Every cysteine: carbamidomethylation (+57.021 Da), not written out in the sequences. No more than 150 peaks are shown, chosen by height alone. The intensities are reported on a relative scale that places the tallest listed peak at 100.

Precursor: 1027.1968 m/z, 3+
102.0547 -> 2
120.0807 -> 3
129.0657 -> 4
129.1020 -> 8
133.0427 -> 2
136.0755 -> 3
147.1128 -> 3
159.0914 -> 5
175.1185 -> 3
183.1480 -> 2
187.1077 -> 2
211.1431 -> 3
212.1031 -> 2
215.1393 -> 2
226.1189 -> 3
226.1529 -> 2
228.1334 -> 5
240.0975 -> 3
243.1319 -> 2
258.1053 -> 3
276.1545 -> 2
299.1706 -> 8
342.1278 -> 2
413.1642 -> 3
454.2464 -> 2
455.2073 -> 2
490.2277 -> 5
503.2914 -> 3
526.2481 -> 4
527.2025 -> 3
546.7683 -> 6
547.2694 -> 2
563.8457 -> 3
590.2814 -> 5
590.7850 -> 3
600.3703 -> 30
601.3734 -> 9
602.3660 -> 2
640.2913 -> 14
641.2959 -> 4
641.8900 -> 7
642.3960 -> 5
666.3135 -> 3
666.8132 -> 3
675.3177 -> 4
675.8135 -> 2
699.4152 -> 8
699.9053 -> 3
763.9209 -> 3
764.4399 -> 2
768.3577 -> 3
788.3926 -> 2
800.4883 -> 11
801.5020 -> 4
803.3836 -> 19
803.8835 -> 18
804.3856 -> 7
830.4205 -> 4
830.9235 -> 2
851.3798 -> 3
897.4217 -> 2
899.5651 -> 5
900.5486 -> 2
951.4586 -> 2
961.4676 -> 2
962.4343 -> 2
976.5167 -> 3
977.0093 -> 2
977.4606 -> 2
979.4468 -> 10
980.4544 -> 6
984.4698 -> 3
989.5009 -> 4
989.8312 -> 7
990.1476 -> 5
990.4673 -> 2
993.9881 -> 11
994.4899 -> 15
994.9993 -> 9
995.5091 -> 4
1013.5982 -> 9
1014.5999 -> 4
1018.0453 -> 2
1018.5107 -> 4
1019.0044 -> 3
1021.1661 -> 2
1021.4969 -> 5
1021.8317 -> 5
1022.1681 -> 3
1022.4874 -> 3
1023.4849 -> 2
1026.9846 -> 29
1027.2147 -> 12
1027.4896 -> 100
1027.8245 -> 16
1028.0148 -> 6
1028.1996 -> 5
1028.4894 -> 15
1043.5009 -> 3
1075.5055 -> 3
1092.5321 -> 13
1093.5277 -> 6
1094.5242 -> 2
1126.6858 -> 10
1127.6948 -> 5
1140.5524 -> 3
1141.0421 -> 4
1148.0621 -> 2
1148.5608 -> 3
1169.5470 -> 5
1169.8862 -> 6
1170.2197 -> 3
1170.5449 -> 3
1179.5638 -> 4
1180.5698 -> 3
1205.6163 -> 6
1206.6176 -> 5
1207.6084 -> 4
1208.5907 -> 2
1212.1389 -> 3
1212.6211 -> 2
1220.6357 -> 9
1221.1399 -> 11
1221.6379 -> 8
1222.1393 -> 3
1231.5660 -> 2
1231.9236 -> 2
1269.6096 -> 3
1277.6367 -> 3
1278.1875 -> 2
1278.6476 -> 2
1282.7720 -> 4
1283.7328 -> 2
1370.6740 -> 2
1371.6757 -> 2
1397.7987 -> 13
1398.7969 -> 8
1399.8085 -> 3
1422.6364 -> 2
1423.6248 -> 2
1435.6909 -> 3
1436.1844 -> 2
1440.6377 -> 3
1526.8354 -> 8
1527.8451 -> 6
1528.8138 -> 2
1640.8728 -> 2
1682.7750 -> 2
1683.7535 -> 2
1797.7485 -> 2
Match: LPEDANPNQISCTLEN(+0.98)GVLNVTVPKVEK (prob. 80%); or PLEDANPNQISCTLEN(+0.98)GVLNVTVPKVEK (prob. 15%)
Observed mass: 3078.569 Da
Peak identities (first sequence): 102.0547 is Imm-E, 129.1020 is y1-18, 133.0427 is Imm-C(cam), 147.1128 is y1, 183.1480 is a2, 211.1431 is b2, 212.1031 is internal-NP, 215.1393 is internal-TL, 226.1529 is internal-PK, 228.1334 is internal-LN, 243.1319 is internal-LE, 276.1545 is y2, 342.1278 is internal-PED, 413.1642 is internal-PEDA, 455.2073 is b4, 526.2481 is b5, 563.8457 is y10^2, 600.3703 is y5, 601.3734 is y5 iso1, 640.2913 is b6, 641.2959 is b6 iso1, 641.8900 is y12^2, 642.3960 is y12^2 iso1, 763.9209 is y14^2, 800.4883 is y7, 851.3798 is b8, 899.5651 is y8, 951.4586 is a9, 962.4343 is b9-17, 979.4468 is b9, 980.4544 is b9 iso1, 989.5009 is y27^3, 989.8312 is y27^3 iso1, 1013.5982 is y9, 1014.5999 is y9 iso1, 1075.5055 is b10-17, 1092.5321 is b10, 1093.5277 is b10 iso1, 1094.5242 is b10 iso2, 1126.6858 is y10, 1127.6948 is y10 iso1, 1179.5638 is b11, 1180.5698 is b11 iso1, 1212.1389 is y22-17^2, 1220.6357 is y22^2, 1221.1399 is y22^2 iso1, 1221.6379 is y22^2 iso2, 1222.1393 is y22^2 iso3, 1282.7720 is y12, 1370.6740 is y25^2, 1397.7987 is y13, 1398.7969 is y13 iso1, 1399.8085 is y13 iso2, 1422.6364 is b13-18, 1440.6377 is b13, 1526.8354 is y14, 1527.8451 is y14 iso1, 1682.7750 is b15

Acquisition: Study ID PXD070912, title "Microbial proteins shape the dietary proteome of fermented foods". Protein cleavage by trypsin. Run on Orbitrap Exploris 480, fragmented with HCD.